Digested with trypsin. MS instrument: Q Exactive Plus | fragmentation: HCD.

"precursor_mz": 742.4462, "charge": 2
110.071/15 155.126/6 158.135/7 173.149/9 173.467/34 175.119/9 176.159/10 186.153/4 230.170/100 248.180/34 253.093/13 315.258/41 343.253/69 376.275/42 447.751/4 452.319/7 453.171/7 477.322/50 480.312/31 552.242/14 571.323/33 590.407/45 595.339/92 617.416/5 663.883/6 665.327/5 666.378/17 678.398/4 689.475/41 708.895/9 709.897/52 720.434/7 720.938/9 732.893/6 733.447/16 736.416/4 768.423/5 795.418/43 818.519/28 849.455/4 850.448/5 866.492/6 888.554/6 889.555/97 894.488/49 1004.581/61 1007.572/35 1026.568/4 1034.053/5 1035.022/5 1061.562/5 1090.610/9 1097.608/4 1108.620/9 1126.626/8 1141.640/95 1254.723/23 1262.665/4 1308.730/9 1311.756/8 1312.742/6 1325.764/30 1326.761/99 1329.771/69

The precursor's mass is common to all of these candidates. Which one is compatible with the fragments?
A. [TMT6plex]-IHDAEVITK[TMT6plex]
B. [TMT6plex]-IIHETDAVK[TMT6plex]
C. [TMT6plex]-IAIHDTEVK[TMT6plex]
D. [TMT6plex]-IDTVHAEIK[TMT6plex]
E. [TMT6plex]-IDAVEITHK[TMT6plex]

The answer is A.

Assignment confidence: 0.99
Labelled peaks:
m/z 110.071: imm H
m/z 230.170: cleaved tag
m/z 253.093: internal-HD
m/z 315.258: a1
m/z 343.253: b1
m/z 376.275: y1
m/z 447.751: b6(2+)
m/z 452.319: a2
m/z 453.171: internal-HDAE
m/z 477.322: y2
m/z 480.312: b2
m/z 571.323: y8(2+)
m/z 590.407: y3
m/z 595.339: b3
m/z 666.378: b4
m/z 689.475: y4
m/z 733.447: precursor-H2O(2+)
m/z 795.418: b5
m/z 818.519: y5
m/z 866.492: a6
m/z 889.555: y6
m/z 894.488: b6
m/z 1004.581: y7
m/z 1007.572: b7
m/z 1090.610: b8-H2O
m/z 1108.620: b8
m/z 1141.640: y8